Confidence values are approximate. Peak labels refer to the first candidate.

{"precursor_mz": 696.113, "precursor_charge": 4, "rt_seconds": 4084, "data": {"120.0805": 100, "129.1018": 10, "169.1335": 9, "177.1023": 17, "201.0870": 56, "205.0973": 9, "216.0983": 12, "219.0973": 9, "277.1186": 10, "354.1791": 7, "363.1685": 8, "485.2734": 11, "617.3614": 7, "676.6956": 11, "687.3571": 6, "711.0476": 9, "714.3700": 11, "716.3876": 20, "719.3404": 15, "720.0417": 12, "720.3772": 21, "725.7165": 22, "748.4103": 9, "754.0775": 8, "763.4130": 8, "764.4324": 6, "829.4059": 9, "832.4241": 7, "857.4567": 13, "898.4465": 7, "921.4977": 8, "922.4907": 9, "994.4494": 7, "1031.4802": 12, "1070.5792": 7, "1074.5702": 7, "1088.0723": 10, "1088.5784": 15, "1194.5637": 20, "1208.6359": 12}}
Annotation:
y2+ +EA	219.0973
b5+	485.2734
b8+ +SEQ	829.4059
b10+ +SD	1031.4802
b16++	857.4567
b19+++ +VTN	676.6956
b20++ +F	1088.0723
b20+++	725.7165
b21+++ +L	763.4130
b23++ +AG	1208.6359
y2-H2O+	201.0870
b4-H2O+	354.1791
a3+	216.0983
internal GF-CO	177.1023
internal GF	205.0973
internal FE	277.1186
internal TNF	363.1685
immonium F	120.0805
b20++ isotope	1088.5784
Candidate: ADGKISEQSDAKLKEIVTNFLAGFEA (confidence 0.90)
PTMs: none; Calculated mass: 2780.4232 Da; Explained intensity: 62%; Bonds covered: 9 of 25; Source protein: ATP synthase F(1) complex subunit alpha, mitochondrial (ATP5F1A, P25705); Protein positions: 528-553; Measured neutral mass: 2780.423 Da

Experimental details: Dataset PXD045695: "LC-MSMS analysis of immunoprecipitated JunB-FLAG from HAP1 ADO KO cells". Origin (species): Homo sapiens. The sample: strain: HAP1; material: cells; genotype: ADO knockout, transfected with JUNB-FLAG plasmid; health: chronic myelogenous leukemia derived cell line; treatment: non-targeting control siRNA; dose: 25 nM siRNA; medium: IMDM; extract: JUNB-FLAG immunoprecipitation (Flag-Trap), Arg-C digest. Instrument: Orbitrap Eclipse; fragmentation: HCD.